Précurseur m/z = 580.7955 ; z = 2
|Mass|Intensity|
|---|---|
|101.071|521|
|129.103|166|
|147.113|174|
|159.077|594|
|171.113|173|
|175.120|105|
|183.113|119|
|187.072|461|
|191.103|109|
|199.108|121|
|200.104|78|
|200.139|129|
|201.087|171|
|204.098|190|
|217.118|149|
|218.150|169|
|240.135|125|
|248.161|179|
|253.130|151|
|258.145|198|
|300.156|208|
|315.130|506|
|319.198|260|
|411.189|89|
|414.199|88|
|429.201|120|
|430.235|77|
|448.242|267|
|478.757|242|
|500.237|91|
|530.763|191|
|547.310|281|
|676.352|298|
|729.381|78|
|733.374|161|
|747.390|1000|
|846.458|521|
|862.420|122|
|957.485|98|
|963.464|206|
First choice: DAQVAEVEATK, 99%
PTMs: none; Chemical formula: C48H81N13O20; Calculated monoisotopic mass: 1159.5721 Da; Matched intensity: 69%; Backbone bonds with an ion: 9 of 10; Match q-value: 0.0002; Precursor neutral mass: 1159.576 Da; Residues whose order the peaks leave open: D1-A2
Annotated peaks: 101.071 is Q immonium, 129.103 is y1-H2O, 147.113 is y1, 159.077 is a2, 171.113 is internal VA, 187.072 is b2, 200.104 is internal AQ, 201.087 is internal AE, 248.161 is y2, 315.130 is b3, 319.198 is y3, 414.199 is b4, 430.235 is y4-H2O, 448.242 is y4, 478.757 is y9-H2O^2, 547.310 is y5, 676.352 is y6, 729.381 is y7-H2O, 747.390 is y7, 846.458 is y8, 957.485 is y9-NH3
Apparently also in the isolation window: TPTESELADAK, charge 2, m/z 581.29; its peaks: 199.108 is b2, 218.150 is y2, 300.156 is b3, 429.201 is b4, 733.374 is y7, 862.420 is y8, 963.464 is y9

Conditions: The sample under study is from Arabidopsis thaliana. Anti-FLAG affinity purification of Pol V from T87 cells, anion exchange, filter-aided urea/IAA processing, trypsin digestion; C18 nanoLC 60 min gradient, Q Exactive data-dependent top 10 HCD. Experimental condition: strain: T87 cell line; material: cultured cells; genotype: stably expressing 3xFLAG-10xHis-NRPE1 and GFP; extract: anti-FLAG affinity purified Pol V complex; medium: JPL3 medium. Proteolytic enzyme: trypsin. Fragmentation: HCD; instrument: Q Exactive.